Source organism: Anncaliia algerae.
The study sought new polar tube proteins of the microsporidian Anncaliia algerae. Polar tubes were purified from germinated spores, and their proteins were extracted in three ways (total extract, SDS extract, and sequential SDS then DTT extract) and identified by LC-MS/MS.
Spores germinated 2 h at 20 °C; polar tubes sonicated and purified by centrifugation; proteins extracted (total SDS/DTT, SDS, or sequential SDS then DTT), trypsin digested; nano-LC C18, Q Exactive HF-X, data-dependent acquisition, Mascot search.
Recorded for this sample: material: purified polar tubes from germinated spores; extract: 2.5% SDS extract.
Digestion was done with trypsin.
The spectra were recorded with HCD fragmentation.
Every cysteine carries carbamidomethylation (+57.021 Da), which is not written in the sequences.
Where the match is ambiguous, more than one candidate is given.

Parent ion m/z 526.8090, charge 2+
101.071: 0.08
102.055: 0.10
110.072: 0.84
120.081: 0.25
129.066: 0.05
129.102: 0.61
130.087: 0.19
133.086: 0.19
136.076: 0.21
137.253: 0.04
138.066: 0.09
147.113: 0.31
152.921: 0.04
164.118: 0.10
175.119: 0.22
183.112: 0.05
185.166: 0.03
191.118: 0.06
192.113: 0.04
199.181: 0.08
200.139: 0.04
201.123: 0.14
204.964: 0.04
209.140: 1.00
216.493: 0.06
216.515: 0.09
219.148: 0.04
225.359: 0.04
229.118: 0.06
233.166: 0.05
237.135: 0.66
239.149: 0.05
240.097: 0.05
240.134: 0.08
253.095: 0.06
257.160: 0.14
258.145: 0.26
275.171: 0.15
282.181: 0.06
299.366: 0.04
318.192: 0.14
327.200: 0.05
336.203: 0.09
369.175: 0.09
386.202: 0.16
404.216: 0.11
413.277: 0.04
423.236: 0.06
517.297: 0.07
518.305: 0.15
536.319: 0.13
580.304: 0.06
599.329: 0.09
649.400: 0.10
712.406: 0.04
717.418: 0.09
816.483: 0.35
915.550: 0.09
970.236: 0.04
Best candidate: HVVSLIEQK
Certainty: secure
Modifications: none
Elemental formula: C47H81N13O14
Share of listed intensity explained: 69%
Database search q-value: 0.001
Source protein: 60S ribosomal protein L8 (H312_03262, A0A059EX71)
Organism: Anncaliia algerae
Observed mass: 1051.603 Da
Stretches of unproven order: none
Fragment annotation:
| m/z | ion |
|---|---|
| 147.113 | y1 +K |
| 275.171 | y2 +Q |
| 404.216 | y3 +E |
| 517.297 | y4 +I |
| 717.418 | y6 +SL |
| 816.483 | y7 +V |
| 915.550 | y8 +V |
| 237.135 | b2 +HV |
| 336.203 | b3 +V |
| 423.236 | b4 +S |
| 536.319 | b5 +L |
| 649.400 | b6 +I |
| 129.102 | y1-H2O |
| 130.087 | y1-NH3 |
| 257.160 | y2-H2O |
| 258.145 | y2-NH3 |
| 386.202 | y3-H2O |
| 318.192 | b3-H2O |
| 209.140 | a2 |
| 183.112 | internal SL-H2O |
| 201.123 | internal SL |
| 413.277 | internal VSLI |
| 101.071 | immonium Q |
| 102.055 | immonium E |
| 110.072 | immonium H |